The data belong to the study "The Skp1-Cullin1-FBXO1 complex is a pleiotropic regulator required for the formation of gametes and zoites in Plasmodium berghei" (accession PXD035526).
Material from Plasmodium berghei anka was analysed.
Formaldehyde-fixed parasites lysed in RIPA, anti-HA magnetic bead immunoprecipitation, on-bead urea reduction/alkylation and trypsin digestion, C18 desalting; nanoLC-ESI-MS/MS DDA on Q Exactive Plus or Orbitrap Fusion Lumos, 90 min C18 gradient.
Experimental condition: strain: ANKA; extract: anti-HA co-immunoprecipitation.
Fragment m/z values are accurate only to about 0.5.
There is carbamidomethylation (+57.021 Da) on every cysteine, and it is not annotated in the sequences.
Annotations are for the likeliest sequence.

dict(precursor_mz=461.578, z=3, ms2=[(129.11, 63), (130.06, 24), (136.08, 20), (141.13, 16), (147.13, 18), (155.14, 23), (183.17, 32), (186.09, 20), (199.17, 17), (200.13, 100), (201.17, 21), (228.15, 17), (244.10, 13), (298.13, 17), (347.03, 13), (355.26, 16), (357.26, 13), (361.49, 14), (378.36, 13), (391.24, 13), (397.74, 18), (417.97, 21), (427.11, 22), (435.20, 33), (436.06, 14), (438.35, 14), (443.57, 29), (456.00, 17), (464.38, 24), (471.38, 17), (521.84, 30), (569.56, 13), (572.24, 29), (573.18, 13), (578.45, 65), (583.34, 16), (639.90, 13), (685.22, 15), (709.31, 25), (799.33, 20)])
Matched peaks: 147.13 y1, 435.20 y3, 572.24 y4, 685.22 y5, 799.33 y6, 464.38 y7^2, 521.84 y8^2, 578.45 y9^2, 228.15 b2, 129.11 y1-H2O, 200.13 a2, 573.18 y4 isotope
Top hit: NLLDKNIHCQK (prob. 0.99)
Modified residues: only the fixed ones
Molecular formula: C58H99N19O18S
Intensity explained: 46%
Bond coverage: 8 of 10